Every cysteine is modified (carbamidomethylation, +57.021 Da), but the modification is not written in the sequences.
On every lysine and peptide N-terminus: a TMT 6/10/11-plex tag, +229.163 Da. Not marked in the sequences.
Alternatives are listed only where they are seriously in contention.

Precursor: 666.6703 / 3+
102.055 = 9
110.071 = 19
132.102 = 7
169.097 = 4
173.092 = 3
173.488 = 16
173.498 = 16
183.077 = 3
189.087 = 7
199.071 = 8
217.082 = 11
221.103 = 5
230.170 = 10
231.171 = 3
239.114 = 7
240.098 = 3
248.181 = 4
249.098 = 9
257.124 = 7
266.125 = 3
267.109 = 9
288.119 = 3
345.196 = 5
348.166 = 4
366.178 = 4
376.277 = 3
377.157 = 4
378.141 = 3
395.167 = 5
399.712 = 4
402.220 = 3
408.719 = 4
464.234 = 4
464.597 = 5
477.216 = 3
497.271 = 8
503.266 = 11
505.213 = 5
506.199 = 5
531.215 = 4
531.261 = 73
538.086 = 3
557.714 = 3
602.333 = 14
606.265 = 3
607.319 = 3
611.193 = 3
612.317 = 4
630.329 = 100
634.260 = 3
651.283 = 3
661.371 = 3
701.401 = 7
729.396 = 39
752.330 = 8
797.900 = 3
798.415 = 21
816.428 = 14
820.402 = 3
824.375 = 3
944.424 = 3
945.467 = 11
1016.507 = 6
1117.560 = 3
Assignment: DGEVVSEATQQQHEVL [high, 99%]
Modifications: only the fixed ones
Elemental formula: C81[13C]4H137N22[15N]O32
Theoretical neutral mass: 1996.9905 Da
Explained peaks:
102.055 = 9 imm(E)
110.071 = 19 imm(H)
132.102 = 7 y1
169.097 = 4 none
173.092 = 3 internal AT
173.488 = 16 none
173.498 = 16 none
183.077 = 3 none
189.087 = 7 internal SE-CO
199.071 = 8 internal SE-H2O
217.082 = 11 internal SE
221.103 = 5 none
230.170 = 10 cleaved tag
231.171 = 3 y2
239.114 = 7 internal HE-CO
240.098 = 3 none
248.181 = 4 none
249.098 = 9 internal HE-H2O
257.124 = 7 internal QQ
266.125 = 3 internal QH
267.109 = 9 internal HE
288.119 = 3 internal SEA
345.196 = 5 b1
348.166 = 4 internal HEV-H2O
366.178 = 4 internal HEV
376.277 = 3 none
377.157 = 4 internal QHE-H2O
378.141 = 3 none
395.167 = 5 internal QHE
399.712 = 4 none
402.220 = 3 b2
408.719 = 4 none
464.234 = 4 none
464.597 = 5 none
477.216 = 3 none
497.271 = 8 y4
503.266 = 11 a3
505.213 = 5 none
506.199 = 5 none
531.215 = 4 none
531.261 = 73 b3
538.086 = 3 none
557.714 = 3 none
602.333 = 14 a4
606.265 = 3 none
607.319 = 3 y5-H2O
611.193 = 3 none
612.317 = 4 b4-H2O
630.329 = 100 b4
634.260 = 3 none
651.283 = 3 none
661.371 = 3 none
701.401 = 7 a5
729.396 = 39 b5
752.330 = 8 none
797.900 = 3 none
798.415 = 21 b6-H2O
816.428 = 14 b6
820.402 = 3 none
824.375 = 3 none
944.424 = 3 none
945.467 = 11 b7
1016.507 = 6 b8
1117.560 = 3 b9

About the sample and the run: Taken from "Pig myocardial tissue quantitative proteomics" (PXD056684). Sample source (organism): Sus scrofa domesticus. Protease: trypsin. Run on Orbitrap Fusion, fragmented with HCD.